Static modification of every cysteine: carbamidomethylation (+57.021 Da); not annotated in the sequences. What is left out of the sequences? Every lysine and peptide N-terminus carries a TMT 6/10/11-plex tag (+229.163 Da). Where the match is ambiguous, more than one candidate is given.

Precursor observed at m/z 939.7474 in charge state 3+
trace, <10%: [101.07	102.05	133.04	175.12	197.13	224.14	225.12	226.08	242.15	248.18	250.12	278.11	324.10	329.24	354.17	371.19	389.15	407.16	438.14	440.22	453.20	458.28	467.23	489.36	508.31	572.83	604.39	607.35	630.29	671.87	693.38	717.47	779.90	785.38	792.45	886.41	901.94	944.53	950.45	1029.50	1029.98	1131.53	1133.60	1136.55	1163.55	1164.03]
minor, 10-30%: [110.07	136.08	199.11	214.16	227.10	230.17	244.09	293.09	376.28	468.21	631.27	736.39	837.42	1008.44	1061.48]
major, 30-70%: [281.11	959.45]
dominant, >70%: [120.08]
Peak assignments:
102.05 immonium E
120.08 immonium F
230.17 tag ion
281.11 y2
329.24 b1
458.28 b2
508.31 b5^2
572.83 b6^2
607.35 b7-H3PO4^2
671.87 b8-H3PO4^2
736.39 b9-H3PO4^2
779.90 b10-H3PO4^2
785.38 b9^2
837.42 b11-H3PO4^2
886.41 b11^2
901.94 b12-H3PO4^2
959.45 b13-H3PO4^2
1008.44 b13^2
1061.48 b15-H3PO4^2
Possible identities:
1. VEAKEES[+79.9663]EESDEDM[+15.9949]GFGLFD [0.99]
Modifications: phosphorylation on S7 and oxidation on M14
Theoretical neutral mass: 2816.2029 Da
Precursor mass error: +6.2 ppm
Explained intensity: 45%
Cleavages seen: 8 of 19
Protein: Large ribosomal subunit protein uL10 (Rplp0, P19945)
Protein positions: 298-317
Protein's organism: Rattus norvegicus
Measured neutral mass: 2816.220 Da
Residues whose order the peaks leave open: A3-E5, S7-E9, S10-D11, E12-D13, M14-L18, F19-D20

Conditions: The sample comes from Rattus norvegicus. Cleavage enzyme: trypsin. The mass spectrometer used for acquisition was LTQ Orbitrap Elite.